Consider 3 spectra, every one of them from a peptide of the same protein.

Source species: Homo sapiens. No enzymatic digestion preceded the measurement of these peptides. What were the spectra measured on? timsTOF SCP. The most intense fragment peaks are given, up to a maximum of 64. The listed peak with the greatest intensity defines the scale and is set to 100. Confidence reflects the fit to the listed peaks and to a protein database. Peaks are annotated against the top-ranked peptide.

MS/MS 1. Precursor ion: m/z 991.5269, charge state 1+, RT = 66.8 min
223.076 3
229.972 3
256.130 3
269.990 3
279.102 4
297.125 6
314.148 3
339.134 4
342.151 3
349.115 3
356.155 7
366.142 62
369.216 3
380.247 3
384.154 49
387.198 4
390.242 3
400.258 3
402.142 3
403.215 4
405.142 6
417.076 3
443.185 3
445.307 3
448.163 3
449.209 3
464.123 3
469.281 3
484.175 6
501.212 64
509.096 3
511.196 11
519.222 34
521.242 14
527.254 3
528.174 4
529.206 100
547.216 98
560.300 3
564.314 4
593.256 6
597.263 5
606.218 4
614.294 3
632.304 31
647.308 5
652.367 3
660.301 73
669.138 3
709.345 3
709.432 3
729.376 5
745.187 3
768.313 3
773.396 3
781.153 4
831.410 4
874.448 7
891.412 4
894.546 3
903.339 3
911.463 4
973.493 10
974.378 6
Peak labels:
b3 297.125
a4 356.155
b4-18 366.142
b4 384.154
internal YIL 390.242
y4 445.307
a5 519.222
b5-18 529.206
b5 547.216
a6 632.304
b6 660.301
b7 773.396
b8 874.448
precursor-18 973.493
Rank 1: [-17.0265]-QQGSYILTV
Confidence: high

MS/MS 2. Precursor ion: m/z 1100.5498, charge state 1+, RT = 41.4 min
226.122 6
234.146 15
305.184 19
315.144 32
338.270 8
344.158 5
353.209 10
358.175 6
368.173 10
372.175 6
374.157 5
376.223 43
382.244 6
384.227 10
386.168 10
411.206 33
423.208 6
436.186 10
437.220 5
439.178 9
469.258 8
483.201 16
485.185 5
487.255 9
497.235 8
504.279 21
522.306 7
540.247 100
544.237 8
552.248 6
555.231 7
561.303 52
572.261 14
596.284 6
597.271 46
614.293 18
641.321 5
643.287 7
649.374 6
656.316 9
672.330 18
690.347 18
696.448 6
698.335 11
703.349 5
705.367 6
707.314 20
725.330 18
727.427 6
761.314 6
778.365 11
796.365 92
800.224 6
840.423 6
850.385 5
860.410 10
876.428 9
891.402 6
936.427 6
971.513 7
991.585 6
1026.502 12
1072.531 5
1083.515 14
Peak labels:
y2 234.146
y3 305.184
internal QAAS 358.175
y4 376.223
internal EGQA 386.168
b3 411.206
y5-17 487.255
y5 504.279
b4 540.247
y6 561.303
b5 597.271
y7-18 672.330
y7 690.347
b6-18 707.314
b6 725.330
b7 796.365
b8-17 850.385
y8 876.428
b9-18 936.427
precursor-17 1083.515
Rank 1: [-17.0265]-QLWEGQAASK
Confidence: high

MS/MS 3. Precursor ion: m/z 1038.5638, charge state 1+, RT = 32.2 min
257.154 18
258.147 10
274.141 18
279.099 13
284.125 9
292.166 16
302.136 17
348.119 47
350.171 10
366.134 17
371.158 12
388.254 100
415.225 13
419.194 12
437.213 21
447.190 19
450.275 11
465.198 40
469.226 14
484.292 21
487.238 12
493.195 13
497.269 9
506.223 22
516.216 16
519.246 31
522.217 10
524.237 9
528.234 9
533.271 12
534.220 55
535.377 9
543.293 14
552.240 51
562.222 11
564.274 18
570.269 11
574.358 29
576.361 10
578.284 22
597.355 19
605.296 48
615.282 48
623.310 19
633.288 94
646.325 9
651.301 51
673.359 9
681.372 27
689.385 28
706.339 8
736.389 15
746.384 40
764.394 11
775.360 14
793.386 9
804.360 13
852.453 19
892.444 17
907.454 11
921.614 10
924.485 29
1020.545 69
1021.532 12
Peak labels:
internal YD 279.099
internal DSV-18 284.125
internal DSV 302.136
internal YDS-18 348.119
b3 350.171
internal YDS 366.134
y3 388.254
internal DSVL 415.225
b4-18 447.190
b4 465.198
a5 524.237
b5-18 534.220
b5 552.240
y5 574.358
a6 623.310
b6-18 633.288
b6 651.301
y6 689.385
a7 736.389
b7-18 746.384
b7 764.394
y7 852.453
b8 892.444
precursor-18 1020.545
precursor-17 1021.532
Rank 1: SVYDSVLQK
Confidence: high

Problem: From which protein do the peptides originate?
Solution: Nesprin-1 (SYNE1, Q8NF91).